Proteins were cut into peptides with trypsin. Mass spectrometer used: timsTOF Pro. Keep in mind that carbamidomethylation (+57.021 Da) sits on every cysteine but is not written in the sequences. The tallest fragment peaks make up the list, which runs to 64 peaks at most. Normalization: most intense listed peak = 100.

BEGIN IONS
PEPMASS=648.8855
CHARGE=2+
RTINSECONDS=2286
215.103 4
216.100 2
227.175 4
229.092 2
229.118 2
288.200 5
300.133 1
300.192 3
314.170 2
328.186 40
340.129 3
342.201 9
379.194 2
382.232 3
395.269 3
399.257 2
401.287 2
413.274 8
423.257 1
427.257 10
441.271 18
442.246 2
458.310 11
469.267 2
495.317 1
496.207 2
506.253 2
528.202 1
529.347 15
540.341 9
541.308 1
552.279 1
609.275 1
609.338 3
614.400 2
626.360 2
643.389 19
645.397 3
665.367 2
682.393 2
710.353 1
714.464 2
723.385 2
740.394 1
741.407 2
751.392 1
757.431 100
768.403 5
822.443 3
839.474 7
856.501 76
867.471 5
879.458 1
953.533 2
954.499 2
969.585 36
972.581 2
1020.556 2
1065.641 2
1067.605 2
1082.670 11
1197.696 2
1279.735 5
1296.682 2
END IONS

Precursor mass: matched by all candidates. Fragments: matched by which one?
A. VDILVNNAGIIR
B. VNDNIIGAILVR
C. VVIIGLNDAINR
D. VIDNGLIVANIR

A
b and y ions that find a matching peak: 14 for A, 1 for B, 1 for C and 4 for D.

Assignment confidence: 0.99
Peak identities: y2 288.20, y3 401.29, y4 458.31, y5 529.35, y6 643.39, y7 757.43, y8 856.50, y9 969.59, y10 1082.67, y11 1197.70, b2 215.10, b3 328.19, b4 441.27, b5 540.34, y6-NH3 626.36, y10-NH3 1065.64, b4-H2O 423.26, b7-NH3 751.39, b8-NH3 822.44, b9-NH3 879.46, a3 300.19, a4 413.27, int(IL) 227.18, int(NN) 229.09, int(DI) 229.12, int(NNA) 300.13, int(DIL) 342.20